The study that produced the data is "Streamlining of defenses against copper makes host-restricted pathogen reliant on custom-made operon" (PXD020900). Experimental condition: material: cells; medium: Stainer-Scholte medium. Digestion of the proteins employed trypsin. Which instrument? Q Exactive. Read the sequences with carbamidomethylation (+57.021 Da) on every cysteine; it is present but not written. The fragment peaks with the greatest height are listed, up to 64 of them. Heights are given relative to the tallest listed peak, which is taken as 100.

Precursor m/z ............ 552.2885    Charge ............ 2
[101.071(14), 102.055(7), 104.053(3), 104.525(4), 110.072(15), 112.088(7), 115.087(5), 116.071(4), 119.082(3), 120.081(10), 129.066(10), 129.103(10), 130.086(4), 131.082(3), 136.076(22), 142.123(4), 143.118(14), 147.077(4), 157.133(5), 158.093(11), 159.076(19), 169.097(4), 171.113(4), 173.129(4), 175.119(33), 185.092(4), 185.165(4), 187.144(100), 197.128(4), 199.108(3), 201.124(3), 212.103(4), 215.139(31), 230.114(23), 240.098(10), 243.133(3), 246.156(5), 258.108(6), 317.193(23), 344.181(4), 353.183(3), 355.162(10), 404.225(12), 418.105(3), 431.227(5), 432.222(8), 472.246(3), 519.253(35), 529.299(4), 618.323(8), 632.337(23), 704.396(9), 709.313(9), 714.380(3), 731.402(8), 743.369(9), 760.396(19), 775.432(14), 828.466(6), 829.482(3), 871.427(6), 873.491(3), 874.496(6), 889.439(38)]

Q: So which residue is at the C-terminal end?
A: Arginine, written R.

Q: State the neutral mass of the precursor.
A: 1102.562 Da, the result of (m/z minus 1.00728) times 2.

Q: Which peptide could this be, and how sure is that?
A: TLEQLSDAAR
Assignment confidence: very strong, 99%
Other candidates: none

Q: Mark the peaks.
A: immonium Q (101.071) | immonium E (102.055) | immonium R-NH3 (112.088) | y1-NH3 (158.093) | int. LS-CO (173.129) | y1 (175.119) | a2 (187.144) | b2-H2O (197.128) | int. LS (201.124) | b2 (215.139) | int. EQ-CO (230.114) | int. EQ-H2O (240.098) | int. LE (243.133) | y2 (246.156) | int. EQ (258.108) | y3 (317.193) | b3 (344.181) | y4 (432.222) | y5 (519.253) | y6 (632.337) | y7-NH3 (743.369) | y7 (760.396) | y8-H2O (871.427) | y8 (889.439)
Apparently also in the isolation window: RHHYDVLIVDTAGR [z=3] - y4 (404.225) | b3 (431.227) | y6 (618.323) | b5 (709.313) | y7 (731.402)